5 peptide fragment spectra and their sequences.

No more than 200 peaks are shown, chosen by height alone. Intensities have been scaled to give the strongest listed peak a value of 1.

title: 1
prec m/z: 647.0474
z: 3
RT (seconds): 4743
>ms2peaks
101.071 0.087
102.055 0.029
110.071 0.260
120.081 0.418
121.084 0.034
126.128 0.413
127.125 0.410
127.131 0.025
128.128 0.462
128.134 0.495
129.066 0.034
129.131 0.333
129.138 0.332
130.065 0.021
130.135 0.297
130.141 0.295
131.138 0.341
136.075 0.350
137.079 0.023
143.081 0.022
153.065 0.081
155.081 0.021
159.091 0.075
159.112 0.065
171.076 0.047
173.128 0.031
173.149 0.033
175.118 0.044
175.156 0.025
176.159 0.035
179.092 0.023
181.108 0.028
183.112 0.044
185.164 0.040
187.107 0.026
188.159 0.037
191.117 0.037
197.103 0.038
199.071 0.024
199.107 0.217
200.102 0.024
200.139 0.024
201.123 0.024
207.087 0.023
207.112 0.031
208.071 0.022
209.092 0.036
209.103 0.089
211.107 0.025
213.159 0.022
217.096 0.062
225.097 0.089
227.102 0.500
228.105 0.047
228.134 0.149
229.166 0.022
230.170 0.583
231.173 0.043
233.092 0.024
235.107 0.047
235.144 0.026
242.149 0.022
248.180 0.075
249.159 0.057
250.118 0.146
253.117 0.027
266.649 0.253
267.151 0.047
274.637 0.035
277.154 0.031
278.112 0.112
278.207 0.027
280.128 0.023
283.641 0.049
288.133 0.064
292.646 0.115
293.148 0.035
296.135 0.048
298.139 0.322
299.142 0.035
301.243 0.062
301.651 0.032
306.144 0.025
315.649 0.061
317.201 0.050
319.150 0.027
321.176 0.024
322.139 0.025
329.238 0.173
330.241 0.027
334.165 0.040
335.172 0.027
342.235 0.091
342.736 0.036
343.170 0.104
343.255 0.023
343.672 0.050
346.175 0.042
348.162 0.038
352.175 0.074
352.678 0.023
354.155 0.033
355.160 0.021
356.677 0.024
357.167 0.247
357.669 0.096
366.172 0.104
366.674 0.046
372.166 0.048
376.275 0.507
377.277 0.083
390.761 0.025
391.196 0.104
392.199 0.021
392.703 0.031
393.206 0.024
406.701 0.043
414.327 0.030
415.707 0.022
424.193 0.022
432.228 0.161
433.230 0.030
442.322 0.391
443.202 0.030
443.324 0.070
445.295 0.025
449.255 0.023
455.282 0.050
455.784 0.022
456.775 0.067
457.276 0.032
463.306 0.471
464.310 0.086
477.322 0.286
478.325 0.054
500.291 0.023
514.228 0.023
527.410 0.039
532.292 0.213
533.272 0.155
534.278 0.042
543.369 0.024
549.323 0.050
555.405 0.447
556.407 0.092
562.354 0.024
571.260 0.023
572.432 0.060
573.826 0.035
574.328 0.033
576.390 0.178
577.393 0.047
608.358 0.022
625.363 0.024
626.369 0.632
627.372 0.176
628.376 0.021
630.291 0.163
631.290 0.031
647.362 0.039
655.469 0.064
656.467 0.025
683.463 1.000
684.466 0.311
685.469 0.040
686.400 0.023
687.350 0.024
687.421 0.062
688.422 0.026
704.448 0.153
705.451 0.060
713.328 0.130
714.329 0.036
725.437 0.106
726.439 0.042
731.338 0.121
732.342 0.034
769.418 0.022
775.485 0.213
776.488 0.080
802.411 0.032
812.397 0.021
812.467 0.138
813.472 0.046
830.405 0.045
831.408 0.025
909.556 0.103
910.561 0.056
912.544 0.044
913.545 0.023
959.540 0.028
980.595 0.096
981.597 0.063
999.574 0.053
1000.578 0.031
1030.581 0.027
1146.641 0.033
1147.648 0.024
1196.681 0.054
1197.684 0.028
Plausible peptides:
1. [+229.1629]-VLIQPEAFSVYSK[+229.1629]: 0.99
Peak identities:
376.28,y1 +K[+229.1629]
463.31,y2 +S
626.37,y3 +Y
725.44,y4 +V
812.47,y5 +S
959.54,y6 +F
1030.58,y7 +A
329.24,b1 +[+229.1629]-V
442.32,b2 +L
555.41,b3 +I
683.46,b4 +Q
909.56,b6 +PE
980.60,b7 +A
445.30,y2-H2O
608.36,y3-H2O
1196.68,b9-H2O
301.24,a1
414.33,a2
527.41,a3
655.47,a4
280.13,int(PEA-H2O)
288.13,int(AFS-H2O)
298.14,int(PEA)
306.14,int(AFS)
355.16,int(QPE)
101.07,immonium Q
102.06,immonium E
120.08,immonium F
136.08,immonium Y
230.17,tag ion
126.13,tag reporter
127.13,tag reporter
127.13,tag reporter
128.13,tag reporter
128.13,tag reporter
129.13,tag reporter
129.14,tag reporter
130.14,tag reporter
130.14,tag reporter
131.14,tag reporter
121.08,immonium F+i
137.08,immonium Y+i
231.17,tag ion+i
299.14,int(PEA)+i
330.24,b1+i
377.28,y1+i
443.32,b2+i
464.31,y2+i
556.41,b3+i
627.37,y3+i
628.38,y3+2i
656.47,a4+i
684.47,b4+i
685.47,b4+2i
726.44,y4+i
813.47,y5+i
910.56,b6+i
981.60,b7+i
1197.68,b9-H2O+i

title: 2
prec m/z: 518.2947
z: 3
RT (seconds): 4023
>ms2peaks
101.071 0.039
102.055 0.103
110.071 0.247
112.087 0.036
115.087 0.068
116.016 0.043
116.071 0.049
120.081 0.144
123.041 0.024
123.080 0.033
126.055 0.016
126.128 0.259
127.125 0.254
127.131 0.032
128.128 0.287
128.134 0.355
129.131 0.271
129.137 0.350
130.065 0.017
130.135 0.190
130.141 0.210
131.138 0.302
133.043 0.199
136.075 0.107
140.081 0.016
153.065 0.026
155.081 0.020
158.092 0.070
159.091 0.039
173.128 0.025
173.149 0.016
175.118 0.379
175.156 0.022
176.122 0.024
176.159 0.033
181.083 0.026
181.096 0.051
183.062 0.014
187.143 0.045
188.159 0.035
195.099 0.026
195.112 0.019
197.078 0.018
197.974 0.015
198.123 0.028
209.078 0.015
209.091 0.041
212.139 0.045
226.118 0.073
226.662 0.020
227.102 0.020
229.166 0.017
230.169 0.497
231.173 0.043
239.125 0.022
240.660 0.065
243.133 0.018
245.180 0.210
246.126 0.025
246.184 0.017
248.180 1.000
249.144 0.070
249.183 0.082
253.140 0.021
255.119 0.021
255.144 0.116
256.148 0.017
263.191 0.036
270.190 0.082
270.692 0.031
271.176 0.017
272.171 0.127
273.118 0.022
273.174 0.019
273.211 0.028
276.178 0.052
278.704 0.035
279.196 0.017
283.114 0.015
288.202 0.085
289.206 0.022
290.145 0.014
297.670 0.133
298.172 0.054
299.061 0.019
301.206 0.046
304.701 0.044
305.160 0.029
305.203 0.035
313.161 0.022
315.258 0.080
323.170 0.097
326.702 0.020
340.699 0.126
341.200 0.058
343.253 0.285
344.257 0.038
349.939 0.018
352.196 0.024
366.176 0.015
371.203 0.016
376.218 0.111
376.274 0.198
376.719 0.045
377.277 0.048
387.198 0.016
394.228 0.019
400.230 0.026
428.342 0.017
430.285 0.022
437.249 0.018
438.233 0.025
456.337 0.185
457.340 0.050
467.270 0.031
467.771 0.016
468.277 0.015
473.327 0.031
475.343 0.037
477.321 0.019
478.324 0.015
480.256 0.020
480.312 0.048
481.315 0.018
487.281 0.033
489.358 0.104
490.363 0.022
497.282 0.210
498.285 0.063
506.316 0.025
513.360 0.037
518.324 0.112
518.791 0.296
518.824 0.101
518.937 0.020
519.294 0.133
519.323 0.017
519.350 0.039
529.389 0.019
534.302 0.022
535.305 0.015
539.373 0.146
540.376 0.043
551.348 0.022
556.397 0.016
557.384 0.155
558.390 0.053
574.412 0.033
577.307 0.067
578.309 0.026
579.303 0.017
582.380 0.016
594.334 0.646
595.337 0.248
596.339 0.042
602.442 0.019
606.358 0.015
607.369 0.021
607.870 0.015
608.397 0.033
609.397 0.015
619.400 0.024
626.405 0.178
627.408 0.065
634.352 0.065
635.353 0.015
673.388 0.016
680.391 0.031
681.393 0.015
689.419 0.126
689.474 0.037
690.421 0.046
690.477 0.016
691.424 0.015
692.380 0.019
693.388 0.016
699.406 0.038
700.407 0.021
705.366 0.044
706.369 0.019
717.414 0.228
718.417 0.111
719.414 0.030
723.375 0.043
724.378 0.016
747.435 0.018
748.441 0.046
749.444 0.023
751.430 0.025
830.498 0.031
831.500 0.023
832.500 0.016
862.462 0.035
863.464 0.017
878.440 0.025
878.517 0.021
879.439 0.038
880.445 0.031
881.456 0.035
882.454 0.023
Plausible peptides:
1. [+229.1629]-LLTC[+57.0215]IEPPQPR: 0.99
Peak identities:
175.12,y1 +R
272.17,y2 +P
400.23,y3 +Q
497.28,y4 +P
249.14,y4²⁺
594.33,y5 +P
297.67,y5²⁺
723.38,y6 +E
343.25,b1 +[+229.1629]-L
456.34,b2 +L
557.38,b3 +T
717.41,b4 +C[+57.0215]
830.50,b5 +I
158.09,y1-NH3
255.14,y2-NH3
480.26,y4-NH3
577.31,y5-NH3
705.37,y6-H2O
539.37,b3-H2O
699.41,b4-H2O
315.26,a1
428.34,a2
529.39,a3
689.42,a4
323.17,int(PPQ)
101.07,immonium Q
102.06,immonium E
112.09,immonium R-NH3
133.04,immonium C(cam)
230.17,tag ion
126.13,tag reporter
127.13,tag reporter
127.13,tag reporter
128.13,tag reporter
128.13,tag reporter
129.13,tag reporter
129.14,tag reporter
130.14,tag reporter
130.14,tag reporter
131.14,tag reporter
176.12,y1+i
231.17,tag ion+i
256.15,y2-NH3+i
273.17,y2+i
298.17,y5²⁺+i
344.26,b1+i
457.34,b2+i
498.29,y4+i
540.38,b3-H2O+i
558.39,b3+i
578.31,y5-NH3+i
595.34,y5+i
596.34,y5+2i
690.42,a4+i
691.42,a4+2i
700.41,b4-H2O+i
706.37,y6-H2O+i
718.42,b4+i
719.41,b4+2i
724.38,y6+i
831.50,b5+i
832.50,b5+2i

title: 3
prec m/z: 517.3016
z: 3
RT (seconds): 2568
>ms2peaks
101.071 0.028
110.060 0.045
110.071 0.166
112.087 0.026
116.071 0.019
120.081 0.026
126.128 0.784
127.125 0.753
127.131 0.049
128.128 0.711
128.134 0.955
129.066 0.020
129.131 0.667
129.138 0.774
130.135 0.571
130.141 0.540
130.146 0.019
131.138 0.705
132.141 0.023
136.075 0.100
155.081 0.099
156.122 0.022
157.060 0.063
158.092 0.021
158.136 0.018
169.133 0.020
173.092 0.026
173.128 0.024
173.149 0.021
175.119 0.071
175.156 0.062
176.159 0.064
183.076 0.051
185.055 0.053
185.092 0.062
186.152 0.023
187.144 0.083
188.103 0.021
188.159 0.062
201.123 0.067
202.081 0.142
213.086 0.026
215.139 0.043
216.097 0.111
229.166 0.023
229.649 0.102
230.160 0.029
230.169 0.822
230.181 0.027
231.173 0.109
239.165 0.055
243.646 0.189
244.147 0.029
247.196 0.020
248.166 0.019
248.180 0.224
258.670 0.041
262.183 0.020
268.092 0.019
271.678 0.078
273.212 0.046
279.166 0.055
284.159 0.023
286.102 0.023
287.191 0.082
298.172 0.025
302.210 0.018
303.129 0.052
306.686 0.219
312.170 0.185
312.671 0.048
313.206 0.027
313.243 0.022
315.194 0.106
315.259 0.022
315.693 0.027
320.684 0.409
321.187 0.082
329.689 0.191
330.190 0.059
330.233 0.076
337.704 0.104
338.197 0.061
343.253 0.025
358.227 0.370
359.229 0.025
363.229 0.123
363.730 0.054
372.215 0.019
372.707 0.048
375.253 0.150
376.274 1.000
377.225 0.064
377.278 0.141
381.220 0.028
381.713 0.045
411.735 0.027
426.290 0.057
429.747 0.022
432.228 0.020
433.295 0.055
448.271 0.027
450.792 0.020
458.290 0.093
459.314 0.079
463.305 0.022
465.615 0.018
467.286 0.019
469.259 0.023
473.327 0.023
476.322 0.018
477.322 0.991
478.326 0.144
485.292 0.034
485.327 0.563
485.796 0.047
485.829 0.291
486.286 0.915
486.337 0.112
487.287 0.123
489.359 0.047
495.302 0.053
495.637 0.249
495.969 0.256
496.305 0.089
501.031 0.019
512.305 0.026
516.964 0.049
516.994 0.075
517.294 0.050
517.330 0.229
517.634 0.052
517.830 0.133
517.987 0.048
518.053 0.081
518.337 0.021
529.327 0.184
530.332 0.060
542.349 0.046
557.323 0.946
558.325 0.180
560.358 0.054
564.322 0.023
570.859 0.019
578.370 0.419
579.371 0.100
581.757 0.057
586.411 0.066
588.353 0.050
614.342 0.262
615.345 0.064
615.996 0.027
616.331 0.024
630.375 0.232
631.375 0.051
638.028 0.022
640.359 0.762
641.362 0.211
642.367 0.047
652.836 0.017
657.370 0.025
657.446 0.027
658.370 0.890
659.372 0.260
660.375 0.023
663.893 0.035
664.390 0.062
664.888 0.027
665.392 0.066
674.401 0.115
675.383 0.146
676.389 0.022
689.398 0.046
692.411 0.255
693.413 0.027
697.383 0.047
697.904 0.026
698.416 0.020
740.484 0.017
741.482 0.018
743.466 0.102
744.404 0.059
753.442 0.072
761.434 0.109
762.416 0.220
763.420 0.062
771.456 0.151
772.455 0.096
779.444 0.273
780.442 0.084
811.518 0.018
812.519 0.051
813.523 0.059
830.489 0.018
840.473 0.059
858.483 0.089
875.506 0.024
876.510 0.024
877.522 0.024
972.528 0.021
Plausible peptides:
1. [+229.1629]-GAQATLSNTTK[+229.1629]: 0.99
Peak identities:
376.27,y1 +K[+229.1629]
477.32,y2 +T
239.17,y2²⁺
578.37,y3 +T
692.41,y4 +N
779.44,y5 +S
287.19,b1 +[+229.1629]-G
358.23,b2 +A
486.29,b3 +Q
557.32,b4 +A
658.37,b5 +T
771.46,b6 +L
858.48,b7 +S
972.53,b8 +N
459.31,y2-H2O
230.16,y2-H2O²⁺
560.36,y3-H2O
674.40,y4-H2O
675.38,y4-NH3
337.70,y4-H2O²⁺
338.20,y4-NH3²⁺
761.43,y5-H2O
762.42,y5-NH3
381.22,y5-H2O²⁺
381.71,y5-NH3²⁺
875.51,y6-NH3
469.26,b3-NH3
640.36,b5-H2O
753.44,b6-H2O
840.47,b7-H2O
330.23,a2
458.29,a3
529.33,a4
630.38,a5
830.49,a7
155.08,int(AT-H2O)
173.09,int(AT)
173.13,int(LS-CO)
187.14,int(TL-CO)
188.10,int(NT-CO)
201.12,int(LS)
202.08,int(SN)
215.14,int(TL)
216.10,int(NT)
303.13,int(SNT)
101.07,immonium Q
230.17,tag ion
126.13,tag reporter
127.13,tag reporter
127.13,tag reporter
128.13,tag reporter
128.13,tag reporter
129.13,tag reporter
129.14,tag reporter
130.14,tag reporter
130.14,tag reporter
130.15,tag reporter
131.14,tag reporter
132.14,tag reporter+i
231.17,tag ion+i
359.23,b2+i
377.28,y1+i
478.33,y2+i
487.29,b3+i
530.33,a4+i
558.33,b4+i
579.37,y3+i
631.38,a5+i
641.36,b5-H2O+i
642.37,b5-H2O+2i
659.37,b5+i
660.38,b5+2i
676.39,y4-NH3+i
693.41,y4+i
763.42,y5-NH3+i
772.46,b6+i
780.44,y5+i
876.51,y6-NH3+i

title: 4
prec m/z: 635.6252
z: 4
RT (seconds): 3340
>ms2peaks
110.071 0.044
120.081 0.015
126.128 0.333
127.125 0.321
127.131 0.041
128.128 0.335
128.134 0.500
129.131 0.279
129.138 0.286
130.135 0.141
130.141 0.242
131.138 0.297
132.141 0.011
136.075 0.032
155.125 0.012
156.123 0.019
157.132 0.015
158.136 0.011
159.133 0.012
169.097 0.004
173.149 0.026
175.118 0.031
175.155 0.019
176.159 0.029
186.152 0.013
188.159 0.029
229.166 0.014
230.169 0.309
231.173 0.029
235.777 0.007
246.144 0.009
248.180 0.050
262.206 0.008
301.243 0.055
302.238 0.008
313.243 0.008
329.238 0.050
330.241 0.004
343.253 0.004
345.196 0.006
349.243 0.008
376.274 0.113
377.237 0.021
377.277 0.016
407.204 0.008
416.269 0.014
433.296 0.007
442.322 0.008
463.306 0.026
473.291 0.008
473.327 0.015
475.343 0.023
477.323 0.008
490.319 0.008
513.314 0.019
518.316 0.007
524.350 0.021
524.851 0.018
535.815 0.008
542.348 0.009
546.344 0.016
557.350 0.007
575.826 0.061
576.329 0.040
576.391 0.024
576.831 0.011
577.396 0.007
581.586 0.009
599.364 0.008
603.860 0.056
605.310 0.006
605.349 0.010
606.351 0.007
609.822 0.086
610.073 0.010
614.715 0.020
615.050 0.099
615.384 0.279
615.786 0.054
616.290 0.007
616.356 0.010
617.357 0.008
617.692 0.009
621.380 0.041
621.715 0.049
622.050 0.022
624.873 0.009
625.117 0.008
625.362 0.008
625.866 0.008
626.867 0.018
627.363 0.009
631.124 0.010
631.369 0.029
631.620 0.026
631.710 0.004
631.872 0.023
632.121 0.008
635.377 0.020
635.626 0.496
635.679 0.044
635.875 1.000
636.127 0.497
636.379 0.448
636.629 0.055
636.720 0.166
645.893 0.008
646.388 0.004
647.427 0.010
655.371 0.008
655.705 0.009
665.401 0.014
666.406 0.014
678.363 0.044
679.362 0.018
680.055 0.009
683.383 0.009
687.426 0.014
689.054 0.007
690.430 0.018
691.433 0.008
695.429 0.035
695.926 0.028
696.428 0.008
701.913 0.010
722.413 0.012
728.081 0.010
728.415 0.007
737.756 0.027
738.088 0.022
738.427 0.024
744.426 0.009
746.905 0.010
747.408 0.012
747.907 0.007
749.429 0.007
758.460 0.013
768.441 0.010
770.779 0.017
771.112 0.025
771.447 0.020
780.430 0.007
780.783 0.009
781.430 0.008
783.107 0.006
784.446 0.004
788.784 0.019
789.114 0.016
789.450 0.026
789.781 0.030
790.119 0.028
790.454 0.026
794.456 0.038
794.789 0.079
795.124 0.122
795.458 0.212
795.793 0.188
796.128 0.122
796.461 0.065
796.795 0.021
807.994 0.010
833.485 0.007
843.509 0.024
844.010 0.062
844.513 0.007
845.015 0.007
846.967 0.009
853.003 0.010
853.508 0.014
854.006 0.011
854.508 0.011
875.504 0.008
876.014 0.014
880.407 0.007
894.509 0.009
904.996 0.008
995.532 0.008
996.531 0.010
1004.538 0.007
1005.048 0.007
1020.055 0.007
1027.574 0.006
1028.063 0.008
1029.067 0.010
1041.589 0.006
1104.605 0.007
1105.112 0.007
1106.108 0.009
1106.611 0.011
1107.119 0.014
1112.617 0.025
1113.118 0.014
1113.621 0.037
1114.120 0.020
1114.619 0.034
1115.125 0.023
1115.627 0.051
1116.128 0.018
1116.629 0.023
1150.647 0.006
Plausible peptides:
1. [+229.1629]-VSFDK[+229.1629]DVNEK[+229.1629]NTVK[+229.1629]: 0.99
Peak identities:
376.27,y1 +K[+229.1629]
475.34,y2 +V
576.39,y3 +T
690.43,y4 +N
524.35,y5²⁺ +K[+229.1629]
645.89,y7²⁺ +NE
695.43,y8²⁺ +V
621.38,y10³⁺ +K[+229.1629]D
737.76,y13³⁺ +SFD
329.24,b1 +[+229.1629]-V
416.27,b2 +S
678.36,b4 +FD
518.32,b5²⁺ +K[+229.1629]
1150.65,b6 +D
575.83,b6²⁺
625.36,b7²⁺ +V
746.91,b9²⁺ +NE
655.37,b11³⁺ +K[+229.1629]N
689.05,b12³⁺ +T
744.43,y9-NH3²⁺
616.36,b7-H2O²⁺
301.24,a1
631.12,parent-H2O⁴⁺
631.37,parent-NH3⁴⁺
635.63,parent⁴⁺
120.08,immonium F
230.17,tag ion
126.13,tag reporter
127.13,tag reporter
127.13,tag reporter
128.13,tag reporter
128.13,tag reporter
129.13,tag reporter
129.14,tag reporter
130.14,tag reporter
130.14,tag reporter
131.14,tag reporter
132.14,tag reporter+i
231.17,tag ion+i
330.24,b1+i
377.28,y1+i
524.85,y5²⁺+i
576.33,b6²⁺+i
576.83,b6²⁺+2i
577.40,y3+i
621.72,y10³⁺+i
622.05,y10³⁺+2i
625.87,b7²⁺+i
631.62,parent-NH3⁴⁺+i
631.87,parent-NH3⁴⁺+2i
632.12,parent-NH3⁴⁺+3i
635.88,parent⁴⁺+i
636.13,parent⁴⁺+2i
636.38,parent⁴⁺+3i
655.71,b11³⁺+i
679.36,b4+i
691.43,y4+i
695.93,y8²⁺+i
696.43,y8²⁺+2i
738.09,y13³⁺+i
738.43,y13³⁺+2i
747.41,b9²⁺+i
747.91,b9²⁺+2i

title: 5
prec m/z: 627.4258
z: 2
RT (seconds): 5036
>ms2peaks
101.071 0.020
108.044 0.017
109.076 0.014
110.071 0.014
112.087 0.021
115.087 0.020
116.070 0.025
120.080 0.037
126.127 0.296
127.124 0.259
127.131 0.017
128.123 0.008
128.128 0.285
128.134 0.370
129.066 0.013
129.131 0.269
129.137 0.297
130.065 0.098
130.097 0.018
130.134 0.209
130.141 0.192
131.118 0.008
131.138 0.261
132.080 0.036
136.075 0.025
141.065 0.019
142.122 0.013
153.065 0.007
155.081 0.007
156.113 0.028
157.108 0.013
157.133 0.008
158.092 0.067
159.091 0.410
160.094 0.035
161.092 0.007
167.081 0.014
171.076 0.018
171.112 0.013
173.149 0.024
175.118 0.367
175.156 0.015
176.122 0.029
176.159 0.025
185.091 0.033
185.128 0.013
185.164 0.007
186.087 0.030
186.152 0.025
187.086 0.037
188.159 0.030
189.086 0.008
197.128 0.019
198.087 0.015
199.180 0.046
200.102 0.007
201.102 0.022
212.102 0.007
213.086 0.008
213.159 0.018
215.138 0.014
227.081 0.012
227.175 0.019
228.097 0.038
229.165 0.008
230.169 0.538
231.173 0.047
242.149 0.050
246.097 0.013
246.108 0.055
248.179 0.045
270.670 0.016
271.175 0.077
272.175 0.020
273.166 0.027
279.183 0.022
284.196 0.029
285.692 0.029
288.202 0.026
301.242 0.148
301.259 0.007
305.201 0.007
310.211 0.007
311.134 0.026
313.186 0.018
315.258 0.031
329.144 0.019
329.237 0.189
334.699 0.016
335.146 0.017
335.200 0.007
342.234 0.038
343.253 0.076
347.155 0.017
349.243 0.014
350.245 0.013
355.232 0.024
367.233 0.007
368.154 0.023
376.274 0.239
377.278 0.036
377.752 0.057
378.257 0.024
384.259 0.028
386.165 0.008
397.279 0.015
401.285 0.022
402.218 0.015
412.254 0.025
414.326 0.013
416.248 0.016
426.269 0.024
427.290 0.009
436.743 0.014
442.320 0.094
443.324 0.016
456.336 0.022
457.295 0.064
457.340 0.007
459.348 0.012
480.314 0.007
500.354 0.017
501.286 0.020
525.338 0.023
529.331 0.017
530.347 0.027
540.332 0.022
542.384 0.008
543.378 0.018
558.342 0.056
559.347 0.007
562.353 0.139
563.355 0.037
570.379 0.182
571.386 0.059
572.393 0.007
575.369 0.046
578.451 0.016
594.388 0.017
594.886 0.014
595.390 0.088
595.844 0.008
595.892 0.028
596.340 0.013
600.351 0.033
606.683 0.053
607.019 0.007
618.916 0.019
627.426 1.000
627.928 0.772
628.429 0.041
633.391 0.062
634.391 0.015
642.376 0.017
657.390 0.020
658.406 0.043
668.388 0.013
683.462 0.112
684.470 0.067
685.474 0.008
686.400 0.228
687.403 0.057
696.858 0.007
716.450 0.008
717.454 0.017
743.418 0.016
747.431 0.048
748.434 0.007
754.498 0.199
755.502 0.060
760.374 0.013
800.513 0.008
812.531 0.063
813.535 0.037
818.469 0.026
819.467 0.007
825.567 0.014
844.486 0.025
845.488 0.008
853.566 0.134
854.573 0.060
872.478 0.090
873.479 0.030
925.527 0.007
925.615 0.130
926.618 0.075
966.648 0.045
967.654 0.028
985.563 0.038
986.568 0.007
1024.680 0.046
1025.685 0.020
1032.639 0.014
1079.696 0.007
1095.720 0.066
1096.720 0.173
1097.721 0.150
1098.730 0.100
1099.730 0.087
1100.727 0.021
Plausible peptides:
1. [+229.1629]-VLQIAVILR: 0.99
Peak identities:
175.12,y1 +R
288.20,y2 +L
401.29,y3 +I
500.35,y4 +V
812.53,y7 +QIA
925.62,y8 +L
329.24,b1 +[+229.1629]-V
442.32,b2 +L
570.38,b3 +Q
683.46,b4 +I
754.50,b5 +A
853.57,b6 +V
966.65,b7 +I
157.11,y1-H2O
158.09,y1-NH3
271.18,y2-NH3
384.26,y3-NH3
301.24,a1
414.33,a2
542.38,a3
825.57,a6
618.92,parent-NH3²⁺
627.43,parent²⁺
284.20,int(IAV)
313.19,int(QIA)
355.23,int(LQI)
397.28,int(IAVI)
412.25,int(QIAV)
426.27,int(LQIA)
101.07,immonium Q
112.09,immonium R-NH3
230.17,tag ion
126.13,tag reporter
127.12,tag reporter
127.13,tag reporter
128.12,tag reporter
128.13,tag reporter
128.13,tag reporter
129.13,tag reporter
129.14,tag reporter
130.13,tag reporter
130.14,tag reporter
131.14,tag reporter
176.12,y1+i
231.17,tag ion+i
272.18,y2-NH3+i
443.32,b2+i
571.39,b3+i
572.39,b3+2i
627.93,parent²⁺+i
628.43,parent²⁺+2i
684.47,b4+i
685.47,b4+2i
755.50,b5+i
813.54,y7+i
854.57,b6+i
926.62,y8+i
967.65,b7+i

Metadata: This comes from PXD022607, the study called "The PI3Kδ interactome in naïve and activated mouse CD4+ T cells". Source organism: Mus musculus. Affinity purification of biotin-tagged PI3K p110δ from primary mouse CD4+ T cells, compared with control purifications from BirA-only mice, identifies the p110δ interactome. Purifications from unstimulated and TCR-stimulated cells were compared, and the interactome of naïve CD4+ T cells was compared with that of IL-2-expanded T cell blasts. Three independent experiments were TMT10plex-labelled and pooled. Sample details: material: CD4+ T cell blasts; extract: streptavidin affinity purification; mixed: p110δ-AviTag vs control pull-down, unstimulated vs TCR-stimulated. Enzyme: trypsin. Instrument and fragmentation method: Q Exactive Plus, HCD.